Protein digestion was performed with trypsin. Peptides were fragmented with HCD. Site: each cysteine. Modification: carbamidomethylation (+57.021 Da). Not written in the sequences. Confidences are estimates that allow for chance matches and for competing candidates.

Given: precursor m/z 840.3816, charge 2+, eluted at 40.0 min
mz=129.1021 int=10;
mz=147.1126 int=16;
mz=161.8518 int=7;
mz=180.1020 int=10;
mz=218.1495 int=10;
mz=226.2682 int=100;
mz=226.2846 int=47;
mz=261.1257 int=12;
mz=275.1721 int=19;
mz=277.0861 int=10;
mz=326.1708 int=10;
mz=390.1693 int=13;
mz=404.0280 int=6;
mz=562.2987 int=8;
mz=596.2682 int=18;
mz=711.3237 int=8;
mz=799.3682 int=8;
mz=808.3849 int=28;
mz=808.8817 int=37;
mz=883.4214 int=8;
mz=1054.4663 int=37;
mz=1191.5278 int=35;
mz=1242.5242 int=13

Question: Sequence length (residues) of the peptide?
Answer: Peptide length = 15 residues.

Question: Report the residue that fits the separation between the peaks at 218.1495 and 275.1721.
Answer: gap=57.0226; residue=glycine (G); residue mass=57.0215

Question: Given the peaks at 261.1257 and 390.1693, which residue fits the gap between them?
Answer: The separation is 129.0436, consistent with glutamate (E) at residue mass 129.0426.

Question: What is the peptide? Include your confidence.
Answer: LM[Oxidation]EVHGDYSEEVGAK (prob. 99%)

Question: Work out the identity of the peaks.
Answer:
y1-H2O 129.1021
y1 147.1126
y2 218.1495
b2 261.1257
y3 275.1721
b3-CH4SO 326.1708
b3 390.1693
b5-CH4SO 562.2987
y11 2+ 596.2682
prec-CH4SO 2+ 808.3849
prec-CH4SO 2+ isotope 808.8817
y10 1054.4663
y11 1191.5278
b11-CH4SO 1242.5242

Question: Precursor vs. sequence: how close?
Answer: Calc. m/z 840.3827, error -1.3 ppm.

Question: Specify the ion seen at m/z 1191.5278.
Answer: The ion y11 accounts for m/z 1191.5278: the last 11 residues (HGDYSEEVGAK), charge 1+.

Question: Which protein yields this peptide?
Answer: Small ribosomal subunit protein eS1 (CHLREDRAFT_168484, A8HS48, Chlamydomonas reinhardtii), residues 228 to 242.

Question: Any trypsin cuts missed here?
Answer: Missed sites: 0.